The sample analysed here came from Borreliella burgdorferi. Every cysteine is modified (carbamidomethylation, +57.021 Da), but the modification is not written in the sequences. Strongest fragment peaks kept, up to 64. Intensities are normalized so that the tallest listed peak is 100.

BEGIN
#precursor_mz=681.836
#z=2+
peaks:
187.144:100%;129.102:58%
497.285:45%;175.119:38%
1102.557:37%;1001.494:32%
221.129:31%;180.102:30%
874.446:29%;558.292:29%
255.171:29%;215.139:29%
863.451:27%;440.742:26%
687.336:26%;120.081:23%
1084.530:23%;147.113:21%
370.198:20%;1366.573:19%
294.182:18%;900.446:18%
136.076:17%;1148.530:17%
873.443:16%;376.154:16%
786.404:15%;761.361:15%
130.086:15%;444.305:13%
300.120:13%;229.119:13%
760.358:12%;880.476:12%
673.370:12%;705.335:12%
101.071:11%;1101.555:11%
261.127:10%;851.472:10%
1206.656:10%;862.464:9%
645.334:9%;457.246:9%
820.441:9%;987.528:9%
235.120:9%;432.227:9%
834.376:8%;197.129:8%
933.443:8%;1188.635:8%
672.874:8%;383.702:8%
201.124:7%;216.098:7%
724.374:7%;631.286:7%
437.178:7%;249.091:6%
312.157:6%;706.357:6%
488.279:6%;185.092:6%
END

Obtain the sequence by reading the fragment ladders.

The neutral mass of the precursor (m/z 681.836, 2+) is 1361.657 Da.

For the y series, read from the C-terminus and start from water plus a proton (19.018):
y1 147.113: +128.095 = K
y2 294.182: +147.069 = F
y3 457.246: +163.064 = Y
y4 558.292: +101.046 = T
y5 687.336: +129.044 = E
y6 786.404: +99.068 = V
y7 900.446: +114.042 = N
y8 1001.494: +101.048 = T
y9 1148.530: +147.036 = M(+15.99)
Subtract the last y ion from the whole peptide (MH+): 214.13 = a gap consistent with L/I + T

That gives (214.13 Da)M(ox)TNVETYFK; these steps do not settle the rest.

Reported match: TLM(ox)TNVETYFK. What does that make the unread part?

TL accounts for the 214.13 gap (calc. 214.132).
Its calculated mass is 1361.654 Da, and the precursor gives 1361.657.

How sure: 99%
Fragment assignments: {"120.081": "F immonium", "129.102": "y(1)-H2O", "130.086": "y(1)-NH3", "136.076": "Y immonium", "147.113": "y(1)", "187.144": "a(2)", "197.129": "b(2)-H2O", "215.139": "b(2)", "294.182": "y(2)", "457.246": "y(3)", "558.292": "y(4)", "687.336": "y(5)", "786.404": "y(6)", "900.446": "y(7)", "1001.494": "y(8)", "1084.530": "y(9)-CH4SO", "1148.530": "y(9)"}